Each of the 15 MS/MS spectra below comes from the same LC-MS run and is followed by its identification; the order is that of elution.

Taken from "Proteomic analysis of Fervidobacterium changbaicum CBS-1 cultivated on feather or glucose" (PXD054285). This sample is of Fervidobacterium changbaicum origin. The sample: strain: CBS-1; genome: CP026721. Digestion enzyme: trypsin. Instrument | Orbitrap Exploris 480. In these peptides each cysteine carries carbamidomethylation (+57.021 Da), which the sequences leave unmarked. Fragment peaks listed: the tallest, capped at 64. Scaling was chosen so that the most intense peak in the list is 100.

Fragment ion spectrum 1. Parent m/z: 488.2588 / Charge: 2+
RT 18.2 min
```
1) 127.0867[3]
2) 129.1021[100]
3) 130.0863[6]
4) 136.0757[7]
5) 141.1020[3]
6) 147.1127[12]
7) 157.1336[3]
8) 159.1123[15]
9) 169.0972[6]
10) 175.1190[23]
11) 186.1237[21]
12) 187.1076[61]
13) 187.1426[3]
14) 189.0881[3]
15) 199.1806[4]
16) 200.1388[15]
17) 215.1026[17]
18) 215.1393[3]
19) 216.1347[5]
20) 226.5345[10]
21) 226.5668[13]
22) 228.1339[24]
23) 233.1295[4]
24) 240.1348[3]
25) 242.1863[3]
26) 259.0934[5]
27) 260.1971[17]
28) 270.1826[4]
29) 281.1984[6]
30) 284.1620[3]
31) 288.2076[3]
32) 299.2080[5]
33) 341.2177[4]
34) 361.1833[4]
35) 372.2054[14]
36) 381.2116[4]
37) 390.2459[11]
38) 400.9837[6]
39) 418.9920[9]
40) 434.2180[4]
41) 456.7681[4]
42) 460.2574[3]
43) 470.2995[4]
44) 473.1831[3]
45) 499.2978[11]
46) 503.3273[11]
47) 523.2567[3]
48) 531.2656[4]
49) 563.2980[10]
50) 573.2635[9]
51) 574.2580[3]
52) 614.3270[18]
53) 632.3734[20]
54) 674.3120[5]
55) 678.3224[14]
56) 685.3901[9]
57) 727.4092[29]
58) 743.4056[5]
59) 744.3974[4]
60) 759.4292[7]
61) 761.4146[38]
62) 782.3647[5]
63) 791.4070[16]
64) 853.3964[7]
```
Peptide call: DVEELSKR
Confidence: 98%
Could also be: none found
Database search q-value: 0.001 | Residues whose order the peaks leave open: D1-V2, S6-K7
What each peak is:
y1 175.1190
y3 390.2459
y4 503.3273
y5 632.3734
y6 761.4146
y6++ 381.2116
b2 215.1026
b4 473.1831
y6-H2O 743.4056
y6-H2O++ 372.2054
a2 187.1076

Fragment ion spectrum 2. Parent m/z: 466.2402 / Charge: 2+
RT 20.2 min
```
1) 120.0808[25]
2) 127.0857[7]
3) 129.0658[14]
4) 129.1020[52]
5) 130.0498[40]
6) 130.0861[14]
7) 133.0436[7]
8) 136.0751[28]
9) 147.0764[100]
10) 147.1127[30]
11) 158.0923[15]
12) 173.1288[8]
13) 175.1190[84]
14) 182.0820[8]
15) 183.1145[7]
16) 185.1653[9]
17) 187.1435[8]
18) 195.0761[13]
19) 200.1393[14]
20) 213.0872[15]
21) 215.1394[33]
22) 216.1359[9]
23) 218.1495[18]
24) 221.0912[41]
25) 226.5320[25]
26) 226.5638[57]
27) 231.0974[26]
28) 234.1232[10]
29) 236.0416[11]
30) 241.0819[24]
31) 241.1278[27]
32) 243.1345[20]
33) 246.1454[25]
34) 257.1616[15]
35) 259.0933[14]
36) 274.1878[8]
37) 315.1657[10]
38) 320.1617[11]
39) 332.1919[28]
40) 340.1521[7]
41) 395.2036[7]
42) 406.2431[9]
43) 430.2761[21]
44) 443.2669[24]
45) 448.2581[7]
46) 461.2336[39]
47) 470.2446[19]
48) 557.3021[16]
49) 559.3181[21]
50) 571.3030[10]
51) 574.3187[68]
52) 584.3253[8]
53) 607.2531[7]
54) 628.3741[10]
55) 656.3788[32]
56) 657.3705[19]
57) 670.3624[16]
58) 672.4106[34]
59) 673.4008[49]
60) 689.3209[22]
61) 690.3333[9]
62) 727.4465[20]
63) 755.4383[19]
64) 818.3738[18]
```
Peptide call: EEVLENAK
Confidence: 99%
Could also be: none found
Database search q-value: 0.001 | Residues whose order the peaks leave open: none
What each peak is:
y1 147.1127
y2 218.1495
y3 332.1919
y4 461.2336
y5 574.3187
b2 259.0933
y1-H2O 129.1020
y1-NH3 130.0861
y2-H2O 200.1393
y3-NH3 315.1657
b2-H2O 241.0819
b3-H2O 340.1521
a2 231.0974
Further peaks fit a co-eluting peptide: TRLEGVVR, 2+, precursor 465.28. Ions: y1 175.1190, y2 274.1878, y4 430.2761, b5 557.3021, y5 559.3181, b7 755.4383

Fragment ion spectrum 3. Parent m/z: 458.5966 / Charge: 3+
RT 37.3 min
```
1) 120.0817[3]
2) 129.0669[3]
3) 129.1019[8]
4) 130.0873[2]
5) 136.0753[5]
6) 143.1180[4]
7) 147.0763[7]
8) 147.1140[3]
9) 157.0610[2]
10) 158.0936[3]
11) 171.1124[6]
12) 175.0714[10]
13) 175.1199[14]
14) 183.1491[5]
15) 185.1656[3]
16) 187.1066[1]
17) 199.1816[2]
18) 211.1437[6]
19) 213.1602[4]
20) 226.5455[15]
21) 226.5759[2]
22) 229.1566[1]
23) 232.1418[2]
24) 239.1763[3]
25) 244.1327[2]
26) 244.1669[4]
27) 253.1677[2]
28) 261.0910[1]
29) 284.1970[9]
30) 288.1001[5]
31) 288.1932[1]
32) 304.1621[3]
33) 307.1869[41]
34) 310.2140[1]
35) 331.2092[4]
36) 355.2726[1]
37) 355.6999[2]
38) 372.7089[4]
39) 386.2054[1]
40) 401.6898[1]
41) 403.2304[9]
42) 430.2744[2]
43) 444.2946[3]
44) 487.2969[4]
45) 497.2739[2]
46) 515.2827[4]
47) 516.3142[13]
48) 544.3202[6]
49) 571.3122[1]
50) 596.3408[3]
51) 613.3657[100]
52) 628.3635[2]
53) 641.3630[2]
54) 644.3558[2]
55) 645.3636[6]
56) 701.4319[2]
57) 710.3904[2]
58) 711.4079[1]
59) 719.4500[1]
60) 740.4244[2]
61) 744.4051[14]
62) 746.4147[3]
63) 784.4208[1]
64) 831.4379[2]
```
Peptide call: KGDTIITTGGVVGR
Confidence: 90%
Could also be: none found
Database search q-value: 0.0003 | Residues whose order the peaks leave open: K1-I5
What each peak is:
y1 175.1199
y2 232.1418
y3 331.2092
y4 430.2744
y5 487.2969
y6 544.3202
y7 645.3636
y8 746.4147
b5 515.2827
b6 628.3635
y1-NH3 158.0936
b5-H2O 497.2739
b7-H2O 711.4079

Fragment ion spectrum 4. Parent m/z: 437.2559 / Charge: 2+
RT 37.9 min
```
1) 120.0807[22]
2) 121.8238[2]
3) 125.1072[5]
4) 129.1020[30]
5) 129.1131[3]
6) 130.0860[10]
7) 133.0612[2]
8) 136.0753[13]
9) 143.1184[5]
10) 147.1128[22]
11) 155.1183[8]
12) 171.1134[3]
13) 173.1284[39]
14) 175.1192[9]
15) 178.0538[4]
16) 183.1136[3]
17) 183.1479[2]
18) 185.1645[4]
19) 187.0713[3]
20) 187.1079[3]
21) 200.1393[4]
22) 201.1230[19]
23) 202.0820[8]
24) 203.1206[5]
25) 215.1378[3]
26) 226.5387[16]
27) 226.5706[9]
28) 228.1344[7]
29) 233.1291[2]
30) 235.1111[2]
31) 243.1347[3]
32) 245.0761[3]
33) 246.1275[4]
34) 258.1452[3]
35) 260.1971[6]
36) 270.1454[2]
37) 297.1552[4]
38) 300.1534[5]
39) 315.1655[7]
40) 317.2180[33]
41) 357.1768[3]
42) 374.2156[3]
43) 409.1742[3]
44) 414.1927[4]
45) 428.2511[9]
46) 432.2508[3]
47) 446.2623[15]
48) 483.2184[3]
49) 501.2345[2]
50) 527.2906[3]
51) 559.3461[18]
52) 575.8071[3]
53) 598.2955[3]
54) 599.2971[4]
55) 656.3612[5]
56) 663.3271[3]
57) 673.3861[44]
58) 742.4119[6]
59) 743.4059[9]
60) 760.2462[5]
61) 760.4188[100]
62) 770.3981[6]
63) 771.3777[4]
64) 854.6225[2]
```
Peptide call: LSNLEGLK
Confidence: 99%
Could also be: none found
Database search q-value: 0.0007 | Residues whose order the peaks leave open: none
What each peak is:
y1 147.1128
y2 260.1971
y3 317.2180
y4 446.2623
y5 559.3461
y6 673.3861
y7 760.4188
b2 201.1230
b3 315.1655
b4 428.2511
y1-H2O 129.1020
y1-NH3 130.0860
y6-NH3 656.3612
y7-H2O 742.4119
b2-H2O 183.1136
b3-H2O 297.1552
a2 173.1284
internal GL-CO 143.1184
internal GL 171.1134
internal EG 187.0713
internal NL-CO 200.1393
internal SN 202.0820
internal LE-CO 215.1378
internal NL 228.1344
internal LE 243.1347
internal LEG 300.1534
internal NLE 357.1768

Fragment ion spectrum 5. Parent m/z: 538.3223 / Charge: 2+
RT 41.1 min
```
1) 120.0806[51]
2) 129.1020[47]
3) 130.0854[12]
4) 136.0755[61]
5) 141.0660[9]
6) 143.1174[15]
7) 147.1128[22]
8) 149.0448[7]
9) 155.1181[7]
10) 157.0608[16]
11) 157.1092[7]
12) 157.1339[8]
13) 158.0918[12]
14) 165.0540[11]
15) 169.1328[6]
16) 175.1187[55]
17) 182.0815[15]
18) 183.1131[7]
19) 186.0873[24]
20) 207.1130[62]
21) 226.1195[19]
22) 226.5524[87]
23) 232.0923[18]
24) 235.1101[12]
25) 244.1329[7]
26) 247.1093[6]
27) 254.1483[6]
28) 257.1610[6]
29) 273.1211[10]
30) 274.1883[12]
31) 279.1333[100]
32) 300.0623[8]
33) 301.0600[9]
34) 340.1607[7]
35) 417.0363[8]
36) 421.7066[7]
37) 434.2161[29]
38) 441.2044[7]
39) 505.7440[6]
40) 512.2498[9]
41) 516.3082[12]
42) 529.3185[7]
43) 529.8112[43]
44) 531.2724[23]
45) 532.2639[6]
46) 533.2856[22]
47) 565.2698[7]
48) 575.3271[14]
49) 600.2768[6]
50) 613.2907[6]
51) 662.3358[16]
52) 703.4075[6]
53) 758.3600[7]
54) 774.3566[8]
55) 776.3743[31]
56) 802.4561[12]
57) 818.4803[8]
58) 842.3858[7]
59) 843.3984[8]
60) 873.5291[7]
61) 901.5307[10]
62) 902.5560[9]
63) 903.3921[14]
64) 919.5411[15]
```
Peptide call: RTFAVINVR
Confidence: 99%
Could also be: none found
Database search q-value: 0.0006 | Residues whose order the peaks leave open: F3-V5, I6-N7
What each peak is:
y1 175.1187
y2 274.1883
y7 818.4803
y8 919.5411
b5 575.3271
b7 802.4561
b8 901.5307
y1-H2O 157.1092
y1-NH3 158.0918
y2-NH3 257.1610
a8 873.5291
parent-H2O++ 529.3185
parent-NH3++ 529.8112
immonium F 120.0806

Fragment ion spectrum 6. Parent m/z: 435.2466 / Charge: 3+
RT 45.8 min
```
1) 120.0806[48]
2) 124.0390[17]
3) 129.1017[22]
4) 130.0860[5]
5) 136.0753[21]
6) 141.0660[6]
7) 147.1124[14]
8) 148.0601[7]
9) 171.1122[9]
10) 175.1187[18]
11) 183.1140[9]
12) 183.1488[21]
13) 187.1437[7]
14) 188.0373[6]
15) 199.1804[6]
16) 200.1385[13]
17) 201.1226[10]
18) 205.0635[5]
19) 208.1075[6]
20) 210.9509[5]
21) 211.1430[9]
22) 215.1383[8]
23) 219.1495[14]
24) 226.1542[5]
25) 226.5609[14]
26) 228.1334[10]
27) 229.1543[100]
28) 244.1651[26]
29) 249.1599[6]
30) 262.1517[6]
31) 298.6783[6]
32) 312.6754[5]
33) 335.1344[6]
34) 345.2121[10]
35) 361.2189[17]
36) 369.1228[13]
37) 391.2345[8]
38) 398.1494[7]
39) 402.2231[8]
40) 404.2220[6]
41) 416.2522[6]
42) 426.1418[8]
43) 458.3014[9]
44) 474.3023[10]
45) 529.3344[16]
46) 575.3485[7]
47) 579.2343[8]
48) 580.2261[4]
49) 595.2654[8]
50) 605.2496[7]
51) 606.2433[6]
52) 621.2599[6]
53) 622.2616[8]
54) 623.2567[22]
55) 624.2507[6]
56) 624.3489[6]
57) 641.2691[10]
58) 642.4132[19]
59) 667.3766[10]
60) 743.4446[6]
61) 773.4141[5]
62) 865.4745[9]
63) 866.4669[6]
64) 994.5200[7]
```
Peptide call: VPLESFNEKLK
Confidence: 90%
Could also be: none found
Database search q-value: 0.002 | Residues whose order the peaks leave open: P2-L3, S5-L10
What each peak is:
y1 147.1124
y7 865.4745
y8 994.5200
y10+++ 402.2231
y1-H2O 129.1017
y1-NH3 130.0860
immonium F 120.0806

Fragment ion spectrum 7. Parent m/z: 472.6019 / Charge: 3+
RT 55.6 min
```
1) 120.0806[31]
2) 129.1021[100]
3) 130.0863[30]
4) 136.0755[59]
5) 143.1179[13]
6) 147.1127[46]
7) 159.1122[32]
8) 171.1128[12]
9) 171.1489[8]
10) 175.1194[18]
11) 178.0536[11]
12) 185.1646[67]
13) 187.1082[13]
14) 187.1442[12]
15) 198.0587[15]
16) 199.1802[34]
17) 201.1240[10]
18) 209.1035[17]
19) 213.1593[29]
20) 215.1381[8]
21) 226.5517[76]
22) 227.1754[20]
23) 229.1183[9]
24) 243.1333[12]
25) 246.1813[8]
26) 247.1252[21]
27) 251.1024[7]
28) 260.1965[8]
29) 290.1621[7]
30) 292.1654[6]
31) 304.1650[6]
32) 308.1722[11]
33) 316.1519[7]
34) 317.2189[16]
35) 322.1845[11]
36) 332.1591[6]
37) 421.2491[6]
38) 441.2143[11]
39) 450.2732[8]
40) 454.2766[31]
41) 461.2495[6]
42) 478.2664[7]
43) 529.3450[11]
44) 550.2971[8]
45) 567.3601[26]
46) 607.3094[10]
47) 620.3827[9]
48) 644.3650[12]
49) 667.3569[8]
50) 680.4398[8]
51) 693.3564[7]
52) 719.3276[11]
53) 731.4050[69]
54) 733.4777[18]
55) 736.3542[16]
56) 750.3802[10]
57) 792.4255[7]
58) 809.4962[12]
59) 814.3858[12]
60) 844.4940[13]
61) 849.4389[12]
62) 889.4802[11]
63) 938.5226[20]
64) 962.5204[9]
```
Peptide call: KYSVEEIIHAVK
Confidence: 99%
Could also be: none found
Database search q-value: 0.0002 | Residues whose order the peaks leave open: K1-Y2, S3-V4
What each peak is:
y1 147.1127
y2 246.1813
y3 317.2189
y3++ 159.1122
y4 454.2766
y5 567.3601
y6 680.4398
y7 809.4962
y8 938.5226
b2 292.1654
b4 478.2664
b5 607.3094
b6 736.3542
b7 849.4389
b8 962.5204
b9++ 550.2971
y1-H2O 129.1021
y1-NH3 130.0863
y8-NH3++ 461.2495
b6-NH3 719.3276
a4 450.2732
internal HAV 308.1722
internal SVE 316.1519
immonium Y 136.0755

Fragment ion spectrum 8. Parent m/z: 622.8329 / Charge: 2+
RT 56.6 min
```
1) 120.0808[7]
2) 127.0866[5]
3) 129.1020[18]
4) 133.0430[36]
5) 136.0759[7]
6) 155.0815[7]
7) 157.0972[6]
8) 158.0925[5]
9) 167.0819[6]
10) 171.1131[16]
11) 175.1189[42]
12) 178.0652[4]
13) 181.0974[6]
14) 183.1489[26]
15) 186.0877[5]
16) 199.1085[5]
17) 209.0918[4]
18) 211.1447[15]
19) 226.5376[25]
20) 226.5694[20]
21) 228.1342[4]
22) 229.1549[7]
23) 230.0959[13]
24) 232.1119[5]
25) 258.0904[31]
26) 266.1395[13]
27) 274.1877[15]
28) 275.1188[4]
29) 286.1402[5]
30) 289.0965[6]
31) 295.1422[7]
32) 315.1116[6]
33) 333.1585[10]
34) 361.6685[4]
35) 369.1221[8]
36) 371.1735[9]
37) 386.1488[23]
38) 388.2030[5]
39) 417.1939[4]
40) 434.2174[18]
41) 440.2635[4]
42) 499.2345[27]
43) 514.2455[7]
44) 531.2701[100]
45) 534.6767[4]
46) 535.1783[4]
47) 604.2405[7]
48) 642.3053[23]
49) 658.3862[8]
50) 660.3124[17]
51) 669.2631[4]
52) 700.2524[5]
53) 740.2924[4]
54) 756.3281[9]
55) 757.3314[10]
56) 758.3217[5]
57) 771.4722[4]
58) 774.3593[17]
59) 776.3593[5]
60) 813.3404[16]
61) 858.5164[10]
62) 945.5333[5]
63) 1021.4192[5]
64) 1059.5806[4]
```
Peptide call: ANNSSIEQILR
Confidence: 90%
Could also be: none found
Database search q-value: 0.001 | Residues whose order the peaks leave open: A1-N2, E7-L10
What each peak is:
y1 175.1189
y5 658.3862
y6 771.4722
y7 858.5164
y8 945.5333
y9 1059.5806
b2 186.0877
a2 158.0925

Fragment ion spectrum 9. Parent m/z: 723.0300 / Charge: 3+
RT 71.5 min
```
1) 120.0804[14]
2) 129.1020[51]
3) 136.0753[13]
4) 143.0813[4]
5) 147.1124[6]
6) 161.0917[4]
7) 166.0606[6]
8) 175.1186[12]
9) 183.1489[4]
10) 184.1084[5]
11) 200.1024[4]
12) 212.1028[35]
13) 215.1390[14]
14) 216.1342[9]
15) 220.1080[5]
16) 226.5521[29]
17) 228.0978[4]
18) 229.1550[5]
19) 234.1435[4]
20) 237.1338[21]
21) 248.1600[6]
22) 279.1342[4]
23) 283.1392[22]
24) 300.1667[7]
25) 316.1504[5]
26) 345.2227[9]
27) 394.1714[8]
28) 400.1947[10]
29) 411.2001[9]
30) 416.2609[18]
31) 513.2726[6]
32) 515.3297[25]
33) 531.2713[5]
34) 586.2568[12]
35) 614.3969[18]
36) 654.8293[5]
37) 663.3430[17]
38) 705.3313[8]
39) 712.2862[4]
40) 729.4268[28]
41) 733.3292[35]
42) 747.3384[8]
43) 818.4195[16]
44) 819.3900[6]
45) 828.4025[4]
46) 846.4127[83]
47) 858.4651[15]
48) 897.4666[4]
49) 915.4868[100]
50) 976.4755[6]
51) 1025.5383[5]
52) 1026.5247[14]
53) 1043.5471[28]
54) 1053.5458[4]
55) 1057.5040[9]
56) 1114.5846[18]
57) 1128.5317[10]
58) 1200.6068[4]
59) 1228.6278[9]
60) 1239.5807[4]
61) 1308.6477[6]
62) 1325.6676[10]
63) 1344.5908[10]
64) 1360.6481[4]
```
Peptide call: SKDSIYLCFNKDISTFTK
Confidence: 90%
Could also be: none found
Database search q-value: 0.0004 | Residues whose order the peaks leave open: S1-K2, D3-I5, Y6-L7, N10-F16
What each peak is:
y1 147.1124
y2 248.1600
y9 1053.5458
y10 1200.6068
y11 1360.6481
y16++ 976.4755
b2 216.1342
b5 531.2713
y1-H2O 129.1020
b5-H2O 513.2726
immonium F 120.0804
immonium Y 136.0753

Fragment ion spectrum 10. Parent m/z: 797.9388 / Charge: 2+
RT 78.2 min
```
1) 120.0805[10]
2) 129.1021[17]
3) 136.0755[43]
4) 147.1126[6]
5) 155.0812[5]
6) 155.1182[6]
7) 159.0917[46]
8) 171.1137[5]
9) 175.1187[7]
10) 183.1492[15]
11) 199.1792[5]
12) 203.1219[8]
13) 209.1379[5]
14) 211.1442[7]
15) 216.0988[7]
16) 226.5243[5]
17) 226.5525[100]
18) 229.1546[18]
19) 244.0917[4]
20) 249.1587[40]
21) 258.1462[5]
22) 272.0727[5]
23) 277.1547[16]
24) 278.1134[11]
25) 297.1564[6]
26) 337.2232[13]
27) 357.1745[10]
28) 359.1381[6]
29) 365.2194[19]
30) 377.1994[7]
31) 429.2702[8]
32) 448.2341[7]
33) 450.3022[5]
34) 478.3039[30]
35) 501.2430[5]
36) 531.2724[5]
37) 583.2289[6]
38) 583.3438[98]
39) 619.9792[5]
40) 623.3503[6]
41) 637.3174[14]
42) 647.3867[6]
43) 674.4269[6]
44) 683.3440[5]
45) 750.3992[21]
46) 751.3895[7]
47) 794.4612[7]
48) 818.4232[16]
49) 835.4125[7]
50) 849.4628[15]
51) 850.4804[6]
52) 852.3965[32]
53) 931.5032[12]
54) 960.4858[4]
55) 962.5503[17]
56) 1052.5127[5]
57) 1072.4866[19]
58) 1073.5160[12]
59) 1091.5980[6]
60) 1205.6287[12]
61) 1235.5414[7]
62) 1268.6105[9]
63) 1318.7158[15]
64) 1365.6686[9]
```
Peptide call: YILNELVLSQSSTK
Confidence: 99%
Could also be: none found
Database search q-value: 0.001 | Residues whose order the peaks leave open: Y1-I2, S9-T13
What each peak is:
y1 147.1126
y6 637.3174
y7 750.3992
y8 849.4628
y9 962.5503
y10 1091.5980
y11 1205.6287
y12 1318.7158
b2 277.1547
y1-H2O 129.1021
a2 249.1587
internal LNE 357.1745
immonium Y 136.0755

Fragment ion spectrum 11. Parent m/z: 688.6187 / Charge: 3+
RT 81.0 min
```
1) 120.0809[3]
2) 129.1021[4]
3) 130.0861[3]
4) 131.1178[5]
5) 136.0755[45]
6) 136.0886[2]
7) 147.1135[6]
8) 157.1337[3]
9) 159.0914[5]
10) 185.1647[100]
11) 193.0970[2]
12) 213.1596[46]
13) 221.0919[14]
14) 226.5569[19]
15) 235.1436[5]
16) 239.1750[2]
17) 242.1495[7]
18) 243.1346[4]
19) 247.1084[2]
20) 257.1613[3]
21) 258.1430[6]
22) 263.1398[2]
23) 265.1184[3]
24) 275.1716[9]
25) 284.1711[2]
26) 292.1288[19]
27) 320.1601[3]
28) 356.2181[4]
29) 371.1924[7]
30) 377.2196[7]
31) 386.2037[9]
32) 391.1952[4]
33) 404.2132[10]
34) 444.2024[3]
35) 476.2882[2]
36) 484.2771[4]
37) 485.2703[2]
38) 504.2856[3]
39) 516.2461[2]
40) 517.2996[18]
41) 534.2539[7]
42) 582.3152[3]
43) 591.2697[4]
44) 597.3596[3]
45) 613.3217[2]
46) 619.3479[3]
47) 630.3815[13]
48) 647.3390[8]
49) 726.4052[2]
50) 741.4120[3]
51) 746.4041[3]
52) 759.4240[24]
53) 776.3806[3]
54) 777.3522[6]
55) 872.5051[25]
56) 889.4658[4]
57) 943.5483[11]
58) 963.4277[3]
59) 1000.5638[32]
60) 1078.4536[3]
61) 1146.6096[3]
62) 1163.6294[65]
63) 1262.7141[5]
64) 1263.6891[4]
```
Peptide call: LQEYECYDWWFCHK
Confidence: 99%
Could also be: none found
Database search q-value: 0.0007 | Residues whose order the peaks leave open: L1-Q2, E5-Y7
What each peak is:
y1 147.1135
y2 284.1711
y3 444.2024
y4 591.2697
y5 777.3522
y6 963.4277
y7 1078.4536
b2 242.1495
b3 371.1924
b4 534.2539
y1-H2O 129.1021
y1-NH3 130.0861
b4-H2O 516.2461
immonium F 120.0809
immonium Y 136.0755
immonium W 159.0914
Further peaks fit a co-eluting peptide: IVYGAIEILEQK, 2+, precursor 688.40. Ions: b2 213.1596, y2 275.1716, y3 404.2132, y4 517.2996, y5 630.3815, b7 746.4041, y6 759.4240, y7 872.5051, y8 943.5483, y9 1000.5638, y10 1163.6294

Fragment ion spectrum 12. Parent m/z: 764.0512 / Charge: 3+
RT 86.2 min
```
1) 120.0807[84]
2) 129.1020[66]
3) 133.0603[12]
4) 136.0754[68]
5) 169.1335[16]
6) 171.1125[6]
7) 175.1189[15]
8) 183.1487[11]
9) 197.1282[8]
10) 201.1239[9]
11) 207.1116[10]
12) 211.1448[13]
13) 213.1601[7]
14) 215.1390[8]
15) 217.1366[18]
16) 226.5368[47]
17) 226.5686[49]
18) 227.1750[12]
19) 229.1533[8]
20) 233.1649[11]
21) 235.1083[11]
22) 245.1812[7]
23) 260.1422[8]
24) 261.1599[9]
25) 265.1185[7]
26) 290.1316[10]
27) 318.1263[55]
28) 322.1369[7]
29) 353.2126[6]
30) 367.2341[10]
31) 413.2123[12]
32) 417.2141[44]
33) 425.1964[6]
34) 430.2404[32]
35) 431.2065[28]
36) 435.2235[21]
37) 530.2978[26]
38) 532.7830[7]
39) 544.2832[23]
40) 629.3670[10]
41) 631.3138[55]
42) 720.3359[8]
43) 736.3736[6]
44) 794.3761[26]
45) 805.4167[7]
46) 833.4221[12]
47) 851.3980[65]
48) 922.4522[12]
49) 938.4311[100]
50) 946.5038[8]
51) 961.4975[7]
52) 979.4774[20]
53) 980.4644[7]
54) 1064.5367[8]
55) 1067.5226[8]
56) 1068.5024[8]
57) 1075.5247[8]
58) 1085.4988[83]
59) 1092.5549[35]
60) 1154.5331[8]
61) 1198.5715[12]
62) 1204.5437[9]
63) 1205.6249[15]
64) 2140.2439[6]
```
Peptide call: MKPITYGMGLIFSGYSNPSAR
Confidence: 99%
Could also be: none found
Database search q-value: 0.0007 | Residues whose order the peaks leave open: M1-K2, P3-M8, P18-A20
What each peak is:
y1 175.1189
y4 430.2404
y5 544.2832
y6 631.3138
y7 794.3761
y8 851.3980
y9 938.4311
y10 1085.4988
b2 260.1422
b8 922.4522
b9 979.4774
b10 1092.5549
y4-NH3 413.2123
y4-NH3++ 207.1116
b10-NH3 1075.5247
internal GL 171.1125
internal PI-CO 183.1487
internal IT-H2O 197.1282
internal PI 211.1448
internal IT 215.1390
internal LI 227.1750
internal IF-CO 233.1649
internal FS 235.1083
internal IF 261.1599
internal TY 265.1185
internal TYG 322.1369
internal ITYG 435.2235
immonium F 120.0807
immonium Y 136.0754

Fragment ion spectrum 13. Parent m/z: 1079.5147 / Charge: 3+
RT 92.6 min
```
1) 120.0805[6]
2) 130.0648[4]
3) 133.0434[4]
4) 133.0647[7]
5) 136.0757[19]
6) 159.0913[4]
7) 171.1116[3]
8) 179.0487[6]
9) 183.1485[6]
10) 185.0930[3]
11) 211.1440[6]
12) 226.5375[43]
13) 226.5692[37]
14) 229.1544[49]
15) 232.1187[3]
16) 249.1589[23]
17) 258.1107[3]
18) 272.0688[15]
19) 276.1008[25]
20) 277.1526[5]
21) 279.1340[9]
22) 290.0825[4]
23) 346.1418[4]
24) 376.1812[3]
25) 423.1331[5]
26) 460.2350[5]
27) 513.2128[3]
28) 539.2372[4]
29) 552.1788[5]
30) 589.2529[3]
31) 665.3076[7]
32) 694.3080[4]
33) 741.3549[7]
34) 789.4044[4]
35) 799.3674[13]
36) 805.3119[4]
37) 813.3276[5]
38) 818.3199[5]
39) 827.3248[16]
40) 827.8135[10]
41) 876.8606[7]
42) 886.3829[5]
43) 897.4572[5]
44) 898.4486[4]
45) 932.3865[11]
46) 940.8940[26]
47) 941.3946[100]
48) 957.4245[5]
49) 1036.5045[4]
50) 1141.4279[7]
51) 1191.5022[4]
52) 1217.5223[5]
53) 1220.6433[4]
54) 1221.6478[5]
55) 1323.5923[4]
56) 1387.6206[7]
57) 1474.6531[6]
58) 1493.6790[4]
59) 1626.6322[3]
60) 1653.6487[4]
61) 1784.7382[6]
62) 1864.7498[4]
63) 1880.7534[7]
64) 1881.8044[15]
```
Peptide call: KM(+15.99)IDTLFNGLAVEQWSPVSM(+15.99)ASPYYNDK
Confidence: 90%
Could also be: none found
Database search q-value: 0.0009 | Residues whose order the peaks leave open: K1-G9, L10-A11, V12-W15, P17-V18, S19-M20, P23-Y24, N26-K28
What each peak is:
y3 376.1812
y4 539.2372
y6 799.3674
y7 886.3829
y8 957.4245
y10 1191.5022
y12 1387.6206
y12++ 694.3080
y13 1474.6531
b9 1036.5045
b11 1220.6433
immonium F 120.0805
immonium Y 136.0757
immonium W 159.0913
b11 isotope 1221.6478

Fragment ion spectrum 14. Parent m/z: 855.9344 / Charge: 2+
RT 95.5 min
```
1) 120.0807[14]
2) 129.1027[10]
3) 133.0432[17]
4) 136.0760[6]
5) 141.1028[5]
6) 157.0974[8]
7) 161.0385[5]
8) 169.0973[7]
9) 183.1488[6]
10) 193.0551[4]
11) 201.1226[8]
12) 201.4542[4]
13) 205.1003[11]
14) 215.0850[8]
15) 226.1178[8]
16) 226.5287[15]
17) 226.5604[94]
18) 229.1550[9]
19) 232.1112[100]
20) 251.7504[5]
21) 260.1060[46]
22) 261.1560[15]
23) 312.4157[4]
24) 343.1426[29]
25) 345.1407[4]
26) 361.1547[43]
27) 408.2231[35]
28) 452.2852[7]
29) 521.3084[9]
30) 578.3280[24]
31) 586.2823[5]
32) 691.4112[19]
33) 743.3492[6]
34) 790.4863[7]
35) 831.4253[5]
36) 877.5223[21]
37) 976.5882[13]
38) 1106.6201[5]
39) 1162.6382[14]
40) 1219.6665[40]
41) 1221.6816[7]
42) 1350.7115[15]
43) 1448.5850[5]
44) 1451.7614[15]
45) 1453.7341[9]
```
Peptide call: CVTMGGEVSVLGIFGGK
Confidence: 99%
Could also be: none found
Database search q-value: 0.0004 | Residues whose order the peaks leave open: C1-V2, G6-E7, G15-K17
What each peak is:
y3 261.1560
y4 408.2231
y5 521.3084
y6 578.3280
y7 691.4112
y8 790.4863
y9 877.5223
y10 976.5882
y12 1162.6382
y13 1219.6665
y14 1350.7115
y15 1451.7614
b2 260.1060
b3 361.1547
y1-H2O 129.1027
b3-H2O 343.1426
a1 133.0432
a2 232.1112
internal VT 201.1226
immonium F 120.0807

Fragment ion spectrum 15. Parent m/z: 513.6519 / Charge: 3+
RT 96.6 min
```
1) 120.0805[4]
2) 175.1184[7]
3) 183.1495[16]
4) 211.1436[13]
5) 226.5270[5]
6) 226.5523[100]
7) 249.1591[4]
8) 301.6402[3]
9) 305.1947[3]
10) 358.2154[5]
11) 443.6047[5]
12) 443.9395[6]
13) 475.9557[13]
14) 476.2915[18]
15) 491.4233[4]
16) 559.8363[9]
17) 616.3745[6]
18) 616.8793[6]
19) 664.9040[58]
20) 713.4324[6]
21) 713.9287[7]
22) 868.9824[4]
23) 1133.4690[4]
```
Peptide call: IPPLFLLSEVVRR
Confidence: 90%
Could also be: none found
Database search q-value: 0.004 | Residues whose order the peaks leave open: F5-R12
What each peak is:
y1 175.1184
y9++ 559.8363
y10++ 616.3745
y11++ 664.9040
y11+++ 443.6047
y12++ 713.4324
y12+++ 475.9557
b2 211.1436
a2 183.1495
immonium F 120.0805
y11+++ isotope 443.9395
y12+++ isotope 476.2915
y10++ isotope 616.8793
y12++ isotope 713.9287